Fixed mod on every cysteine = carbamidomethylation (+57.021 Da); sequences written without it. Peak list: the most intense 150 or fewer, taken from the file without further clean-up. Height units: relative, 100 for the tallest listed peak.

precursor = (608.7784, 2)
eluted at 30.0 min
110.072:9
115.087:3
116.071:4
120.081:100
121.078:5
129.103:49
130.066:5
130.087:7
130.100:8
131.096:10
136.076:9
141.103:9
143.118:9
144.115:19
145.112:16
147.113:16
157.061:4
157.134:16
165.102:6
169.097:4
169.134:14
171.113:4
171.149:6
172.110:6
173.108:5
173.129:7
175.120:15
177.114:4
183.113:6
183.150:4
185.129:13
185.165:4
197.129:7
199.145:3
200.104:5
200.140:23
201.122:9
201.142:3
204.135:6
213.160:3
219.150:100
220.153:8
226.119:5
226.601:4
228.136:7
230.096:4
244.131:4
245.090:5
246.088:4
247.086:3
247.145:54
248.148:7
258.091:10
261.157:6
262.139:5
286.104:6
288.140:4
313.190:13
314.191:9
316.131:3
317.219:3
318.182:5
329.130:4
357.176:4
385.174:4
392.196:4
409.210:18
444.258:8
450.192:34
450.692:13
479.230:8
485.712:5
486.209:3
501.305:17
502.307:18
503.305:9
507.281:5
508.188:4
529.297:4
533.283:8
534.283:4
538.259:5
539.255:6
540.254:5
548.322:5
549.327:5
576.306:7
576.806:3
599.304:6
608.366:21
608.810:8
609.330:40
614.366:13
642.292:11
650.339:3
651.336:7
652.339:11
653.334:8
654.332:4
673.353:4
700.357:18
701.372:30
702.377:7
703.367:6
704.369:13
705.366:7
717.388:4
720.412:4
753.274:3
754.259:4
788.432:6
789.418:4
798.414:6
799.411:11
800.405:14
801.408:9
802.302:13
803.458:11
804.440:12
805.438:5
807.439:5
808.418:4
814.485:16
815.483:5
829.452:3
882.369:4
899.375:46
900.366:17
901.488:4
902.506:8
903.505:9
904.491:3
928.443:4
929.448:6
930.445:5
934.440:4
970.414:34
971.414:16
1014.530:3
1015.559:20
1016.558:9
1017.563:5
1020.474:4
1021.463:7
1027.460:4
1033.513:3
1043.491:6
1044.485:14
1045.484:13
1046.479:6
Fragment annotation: imm(F) (120.08) | a2 (219.15) | b2 (247.15) | y1-H2O (129.10) | y7 (899.38) | y7++ (450.19) | y8 (970.41) | y8 M+1 (971.41) | y1 (147.11) | y7++ M+1 (450.69) | y5 (642.29) | imm(Y) (136.08) | a2 M+1 (220.15) | y4 (479.23) | b2 M+1 (248.15) | y1-NH3 (130.09) | y2 (261.16) | b3 (318.18) | y8++ (485.71) | internal PCYS (508.19) | y2-NH3 (244.13) | y3 (392.20) | internal APC (329.13) | internal PCYSMN (753.27) | y8++ M+1 (486.21)
Ranking: {"FVAPCYSMNK": "high"}
Mods: only the fixed ones
Calculated mass: 1215.5417 Da
Precursor error: +0.5 ppm
Bond coverage: 7 of 9
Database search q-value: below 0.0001
Residues whose order the peaks leave open: F1-V2, P4-C5
Likely also present: LAQVVSDPSLGK, 2+, precursor 607.34. Ions: b2 (185.13) | y2 (204.14) | b3 (313.19) | y3 (317.22) | y5 (501.31) | y7 (703.37)

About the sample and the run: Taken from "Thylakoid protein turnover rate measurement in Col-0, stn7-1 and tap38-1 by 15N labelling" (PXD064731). Sample source (organism): Arabidopsis thaliana. Sample details: strain: Col-0; genotype: wild type; treatment: 15N metabolic labelling. Digestion enzyme: trypsin. How were the spectra acquired? On Orbitrap Exploris 240, using HCD.